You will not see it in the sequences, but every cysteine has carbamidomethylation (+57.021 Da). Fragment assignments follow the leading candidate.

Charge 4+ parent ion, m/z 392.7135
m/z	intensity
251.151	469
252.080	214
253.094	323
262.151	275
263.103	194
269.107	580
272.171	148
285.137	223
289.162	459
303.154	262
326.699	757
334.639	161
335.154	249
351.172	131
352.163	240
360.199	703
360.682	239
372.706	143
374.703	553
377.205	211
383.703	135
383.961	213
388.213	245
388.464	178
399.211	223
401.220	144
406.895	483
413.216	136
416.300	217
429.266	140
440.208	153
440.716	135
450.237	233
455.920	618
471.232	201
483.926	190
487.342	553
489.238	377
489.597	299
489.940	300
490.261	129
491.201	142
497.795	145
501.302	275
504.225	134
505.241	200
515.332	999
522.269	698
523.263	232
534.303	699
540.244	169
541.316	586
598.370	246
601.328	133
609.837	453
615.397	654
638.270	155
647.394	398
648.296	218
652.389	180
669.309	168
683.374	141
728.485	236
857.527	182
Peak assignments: 416.300 -> y3; 487.342 -> y4; 615.397 -> y5; 728.485 -> y6; 857.527 -> y7; 429.266 -> y7 2+; 497.795 -> y8 2+; 541.316 -> y9 2+; 609.837 -> y10 2+; 406.895 -> y10 3+; 683.374 -> y11 2+; 455.920 -> y11 3+; 489.597 -> y12 3+; 598.370 -> y5-NH3; 601.328 -> y10-NH3 2+; 388.213 -> prec-H2O 4+; 388.464 -> prec-NH3 4+; 491.201 -> HSHE internal
Assignment: TTFHSHEIQALRK (99%)
Modified residues: none; Elemental formula: C69H110N22O20; Monoisotopic mass: 1566.8267 Da; Precursor mass error: -1.1 ppm; Matched intensity: 29%; Cleavages seen: 10 of 12; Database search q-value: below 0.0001; Organism: Myxococcus xanthus; Measured neutral mass: 1566.825 Da; Residues whose order the peaks leave open: L11-K13

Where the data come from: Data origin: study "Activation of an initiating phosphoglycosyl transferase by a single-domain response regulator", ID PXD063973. Sampled organism(s): Myxococcus xanthus DK 1622. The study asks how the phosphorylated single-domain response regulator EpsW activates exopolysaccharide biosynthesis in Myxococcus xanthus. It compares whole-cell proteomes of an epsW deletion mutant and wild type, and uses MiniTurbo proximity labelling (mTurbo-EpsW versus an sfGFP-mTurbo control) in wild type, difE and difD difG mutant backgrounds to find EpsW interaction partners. Experimental condition: strain: DK1622 background; material: cells. Digested with trypsin. Instrument: Orbitrap Exploris 480 (fragmentation by HCD).